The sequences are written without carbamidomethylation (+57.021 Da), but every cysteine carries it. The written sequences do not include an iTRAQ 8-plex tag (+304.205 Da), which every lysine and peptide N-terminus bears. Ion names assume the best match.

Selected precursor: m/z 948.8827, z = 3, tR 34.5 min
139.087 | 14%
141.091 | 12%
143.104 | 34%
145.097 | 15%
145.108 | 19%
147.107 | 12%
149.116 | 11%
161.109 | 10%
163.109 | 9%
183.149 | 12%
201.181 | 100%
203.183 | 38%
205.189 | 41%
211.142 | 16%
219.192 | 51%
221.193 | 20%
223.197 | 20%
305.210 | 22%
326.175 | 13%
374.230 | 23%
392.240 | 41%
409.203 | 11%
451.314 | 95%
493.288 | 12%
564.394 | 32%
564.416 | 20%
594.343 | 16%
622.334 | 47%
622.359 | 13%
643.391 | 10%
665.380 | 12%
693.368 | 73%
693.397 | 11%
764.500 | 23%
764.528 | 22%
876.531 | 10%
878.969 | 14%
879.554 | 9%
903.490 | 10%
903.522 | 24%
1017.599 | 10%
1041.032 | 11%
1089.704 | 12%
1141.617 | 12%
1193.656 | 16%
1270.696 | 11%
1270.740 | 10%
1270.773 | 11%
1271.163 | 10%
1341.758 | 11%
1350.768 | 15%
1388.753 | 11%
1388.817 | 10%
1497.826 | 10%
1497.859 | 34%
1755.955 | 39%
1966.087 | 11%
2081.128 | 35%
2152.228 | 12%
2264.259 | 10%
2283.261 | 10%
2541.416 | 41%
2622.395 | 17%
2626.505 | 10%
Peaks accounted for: 305.210 (intact tag), 392.240 (b1), 451.314 (y1), 493.288 (b2), 564.394 (y2), 594.343 (a3), 622.334 (b3), 622.359 (y9-NH3^2), 643.391 (b9^2), 665.380 (y10-H2O^2), 693.368 (b4), 764.528 (y4), 879.554 (y5), 903.522 (b6), 1497.859 (b11), 1755.955 (b14), 1966.087 (b16), 2081.128 (b17), 2152.228 (y17)
Peptide: STEAPLIIRPDSGNPLDTVLK
ID confidence: very high
Elemental formula: C112[13C]14H214N32[15N]2O39
Measured neutral mass: 2843.626 Da

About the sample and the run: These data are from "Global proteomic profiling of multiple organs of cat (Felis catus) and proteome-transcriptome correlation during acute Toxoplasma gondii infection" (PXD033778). Species of origin: Felis catus. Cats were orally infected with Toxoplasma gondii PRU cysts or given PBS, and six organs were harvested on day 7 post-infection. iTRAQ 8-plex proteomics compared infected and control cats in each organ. Recorded for this sample: time: 7 days post-infection. enzyme=trypsin. Measurements were performed with TripleTOF 5600 as the instrument.